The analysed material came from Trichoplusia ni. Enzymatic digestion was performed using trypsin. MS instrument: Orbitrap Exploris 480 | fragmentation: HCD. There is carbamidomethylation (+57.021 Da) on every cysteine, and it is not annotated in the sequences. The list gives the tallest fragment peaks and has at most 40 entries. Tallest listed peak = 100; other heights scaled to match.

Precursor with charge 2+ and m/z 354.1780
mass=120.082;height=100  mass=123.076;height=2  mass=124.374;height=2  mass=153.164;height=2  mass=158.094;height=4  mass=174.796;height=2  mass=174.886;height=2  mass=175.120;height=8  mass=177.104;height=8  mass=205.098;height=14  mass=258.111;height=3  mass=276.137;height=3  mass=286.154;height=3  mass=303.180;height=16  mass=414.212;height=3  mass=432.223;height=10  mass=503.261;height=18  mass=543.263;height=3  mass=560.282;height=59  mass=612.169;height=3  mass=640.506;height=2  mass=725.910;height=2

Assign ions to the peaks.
{"175.120": "y_1", "303.180": "y_3", "432.223": "y_4", "503.261": "y_5", "560.282": "y_6", "205.098": "b_2", "276.137": "b_3", "158.094": "y_1-NH3", "286.154": "y_3-NH3", "414.212": "y_4-H2O", "177.104": "a_2", "258.111": "int. GAE", "120.082": "Imm-F"}

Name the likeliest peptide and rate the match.
FGAEGAR [0.99]